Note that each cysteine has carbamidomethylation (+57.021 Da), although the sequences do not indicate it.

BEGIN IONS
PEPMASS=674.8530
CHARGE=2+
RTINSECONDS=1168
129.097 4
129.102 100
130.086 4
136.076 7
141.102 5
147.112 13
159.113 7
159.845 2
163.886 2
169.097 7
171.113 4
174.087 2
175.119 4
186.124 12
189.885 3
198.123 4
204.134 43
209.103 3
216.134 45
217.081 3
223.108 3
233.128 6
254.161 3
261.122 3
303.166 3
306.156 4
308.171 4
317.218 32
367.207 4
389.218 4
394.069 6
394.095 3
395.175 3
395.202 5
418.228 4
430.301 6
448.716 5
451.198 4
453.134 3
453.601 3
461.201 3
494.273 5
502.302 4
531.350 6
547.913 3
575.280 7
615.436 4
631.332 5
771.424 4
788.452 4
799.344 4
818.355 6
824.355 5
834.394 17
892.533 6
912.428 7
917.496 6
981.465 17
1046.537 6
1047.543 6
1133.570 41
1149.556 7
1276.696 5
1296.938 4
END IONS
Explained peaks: y1 = 147.112 | y2 = 204.134 | y3 = 317.218 | y4 = 430.301 | y5 = 531.350 | y7 = 788.452 | y8 = 917.496 | y9 = 1046.537 | y10 = 1133.570 | y11^2 = 631.332 | b2 = 216.134 | b3 = 303.166 | b7 = 818.355 | y1-H2O = 129.102 | y1-NH3 = 130.086 | y2-H2O = 186.124 | y7-NH3 = 771.424 | b2-H2O = 198.123 | b8-H2O^2 = 451.198 | LG internal = 171.113 | SE internal = 217.081 | y9 13C = 1047.543
ID: SKSEEQETILGK - 99%
PTMs: none; Calculated monoisotopic mass: 1347.6882 Da; Intensity explained: 64%; Cleavages seen: 10 of 11; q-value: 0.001; From protein: Nucleoporin NUP116/NSP116 (NUP116, Q02630); Position in protein: 884-895; Observed mass: 1347.691 Da; Stretches of unproven order: Q6-E7

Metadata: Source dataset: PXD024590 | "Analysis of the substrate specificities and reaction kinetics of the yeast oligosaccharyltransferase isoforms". The sample comes from Saccharomyces cerevisiae. Conditions of this sample: strain: BY4742 derivative; material: purified oligosaccharyltransferase complex; genotype: OST3 complex only (ost6 deletion, OST3 overexpression, OST4-1D4 tag); extract: tryptic peptides, EndoH deglycosylated. Digestion was done with trypsin. Instrument = Q Exactive; fragmentation = HCD.